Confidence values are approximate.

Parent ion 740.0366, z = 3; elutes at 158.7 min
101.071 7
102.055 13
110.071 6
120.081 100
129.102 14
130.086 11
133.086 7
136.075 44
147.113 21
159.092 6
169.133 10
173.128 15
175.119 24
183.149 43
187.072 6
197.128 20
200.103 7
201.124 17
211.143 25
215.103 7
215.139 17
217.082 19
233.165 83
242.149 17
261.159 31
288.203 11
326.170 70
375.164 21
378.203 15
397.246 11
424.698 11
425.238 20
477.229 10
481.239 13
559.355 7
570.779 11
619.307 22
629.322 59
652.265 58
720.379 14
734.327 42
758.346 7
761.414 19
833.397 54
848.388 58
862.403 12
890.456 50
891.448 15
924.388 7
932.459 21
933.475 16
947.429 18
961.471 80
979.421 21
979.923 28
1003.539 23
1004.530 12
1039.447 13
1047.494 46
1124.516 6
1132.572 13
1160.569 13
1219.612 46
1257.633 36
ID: GN(+0.98)QHDVPVIPLDVVDNQTEK, 0.65 / GNQ(+0.98)HDVPVIPLDVVDNQTEK, 0.35
The peaks do not settle the modification site.
Protein: Caspase-6 (CASP6, P55212)
Location: 165-184
Taxon: Homo sapiens
Observed mass: 2217.088 Da
Identified fragments, taking the likeliest candidate: 961.471 b9, 326.170 int PLD, 629.322 y11(2+), 652.265 b6, 848.388 b8, 833.397 y7, 1047.494 y9, 734.327 y6, 1257.633 y11, 619.307 y5, 147.113 y1, 375.164 b7(2+), 932.459 y8, 425.238 int PLDV, 933.475 a9, 129.102 y1-18, 1160.569 y10, 102.055 E immonium, 481.239 b9(2+), 424.698 b8(2+), 130.086 y1-17, 101.071 Q immonium, 110.071 H immonium

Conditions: The specimen is from Homo sapiens. The sample: material: colorectal tissue, microdissected cells (FFPE); clinical group: normal mucosa. Proteins were subjected to digestion with trypsin. Fragmented by HCD.